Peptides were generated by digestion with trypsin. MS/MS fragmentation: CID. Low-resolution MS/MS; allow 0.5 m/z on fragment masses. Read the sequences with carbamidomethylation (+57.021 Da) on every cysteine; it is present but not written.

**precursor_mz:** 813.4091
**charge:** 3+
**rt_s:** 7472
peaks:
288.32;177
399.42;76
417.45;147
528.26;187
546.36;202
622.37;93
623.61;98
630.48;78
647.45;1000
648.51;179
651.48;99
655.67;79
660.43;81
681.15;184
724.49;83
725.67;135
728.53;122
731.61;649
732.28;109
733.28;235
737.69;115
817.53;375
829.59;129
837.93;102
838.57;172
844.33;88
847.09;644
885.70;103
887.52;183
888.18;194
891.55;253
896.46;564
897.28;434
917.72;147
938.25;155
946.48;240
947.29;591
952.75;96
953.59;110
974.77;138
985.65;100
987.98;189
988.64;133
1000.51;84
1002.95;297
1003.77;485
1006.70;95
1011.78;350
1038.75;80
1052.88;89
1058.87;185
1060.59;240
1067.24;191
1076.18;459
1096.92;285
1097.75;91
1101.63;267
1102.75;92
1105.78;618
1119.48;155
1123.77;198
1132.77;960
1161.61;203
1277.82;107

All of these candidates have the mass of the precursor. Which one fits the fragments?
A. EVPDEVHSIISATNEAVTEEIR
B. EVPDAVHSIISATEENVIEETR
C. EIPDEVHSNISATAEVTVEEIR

The peptide is EVPDEVHSIISATNEAVTEEIR (A). Ion types: b and y; matched: 20 for A, 8 for B and 11 for C.

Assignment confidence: very strong, 99%
Ion assignments:
288.32  y2
399.42  y3-H2O
417.45  y3
546.36  y4
647.45  y5
648.51  y5 iso1
660.43  y12^2+
817.53  y7
837.93  b16-H2O^2+
847.09  b16^2+
885.70  y16^2+
887.52  b17-H2O^2+
896.46  b17^2+
938.25  b18-H2O^2+
946.48  y8
947.29  b18^2+
1011.78  b19^2+
1060.59  y9
1067.24  b20-H2O^2+
1076.18  b20^2+
1101.63  b10-H2O
1102.75  b10-H2O iso1
1105.78  y20^2+
1119.48  b10
1123.77  b21-H2O^2+
1132.77  b21^2+
1161.61  y10
1277.82  b12